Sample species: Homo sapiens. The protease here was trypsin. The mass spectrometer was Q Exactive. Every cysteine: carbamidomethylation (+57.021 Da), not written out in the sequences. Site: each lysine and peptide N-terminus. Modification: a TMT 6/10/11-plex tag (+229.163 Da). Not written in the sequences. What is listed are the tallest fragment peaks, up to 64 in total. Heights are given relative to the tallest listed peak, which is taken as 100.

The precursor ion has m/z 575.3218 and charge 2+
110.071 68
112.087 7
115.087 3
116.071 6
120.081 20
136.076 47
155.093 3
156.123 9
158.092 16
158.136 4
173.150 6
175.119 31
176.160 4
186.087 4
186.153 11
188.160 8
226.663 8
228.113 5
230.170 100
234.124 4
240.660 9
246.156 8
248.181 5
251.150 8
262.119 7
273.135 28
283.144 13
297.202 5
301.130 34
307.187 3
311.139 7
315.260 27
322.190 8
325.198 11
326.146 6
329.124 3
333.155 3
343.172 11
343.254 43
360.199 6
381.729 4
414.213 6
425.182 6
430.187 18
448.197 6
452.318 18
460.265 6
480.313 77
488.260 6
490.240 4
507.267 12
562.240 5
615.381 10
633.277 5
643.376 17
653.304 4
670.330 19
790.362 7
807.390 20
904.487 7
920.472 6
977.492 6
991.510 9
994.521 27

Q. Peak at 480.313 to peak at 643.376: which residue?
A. The gap amounts to 163.063; the matching residue is tyrosine (Y) at residue mass 163.063.

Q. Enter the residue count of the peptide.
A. 7 residues.

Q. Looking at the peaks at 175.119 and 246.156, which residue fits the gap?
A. Subtraction gives 71.037, which matches the residue mass of alanine (A) (71.037).

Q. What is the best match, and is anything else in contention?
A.
1. LHYFNAR: 0.99

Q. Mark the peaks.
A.
intact tag: 230.170
b2+: 480.313
immonium H: 110.071
immonium Y: 136.076
b1+: 343.254
int. HY: 301.130
y1+: 175.119
int. HY-CO: 273.135
a1+: 315.260
y6+: 807.390
immonium F: 120.081
y5+: 670.330
a2+: 452.318
b3+: 643.376
y1-NH3+: 158.092
int. YF-CO: 283.144
y4+: 507.267
y3-NH3+: 343.172
a3+: 615.381
y2+: 246.156
int. YF: 311.139
b5+: 904.487
immonium R-NH3: 112.087
y6-NH3+: 790.362
int. FN: 262.119
int. YFN: 425.182
y3+: 360.199
int. HYF: 448.197
int. HYFN: 562.240
int. FN-CO: 234.124
int. NA: 186.087
y4-NH3+: 490.240
y5-NH3+: 653.304
int. FNA: 333.155

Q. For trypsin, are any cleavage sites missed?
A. It has none.

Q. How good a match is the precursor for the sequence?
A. The calculated m/z is 575.3220, so the error is -0.3 ppm.

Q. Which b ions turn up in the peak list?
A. b1, b2, b3 and b5.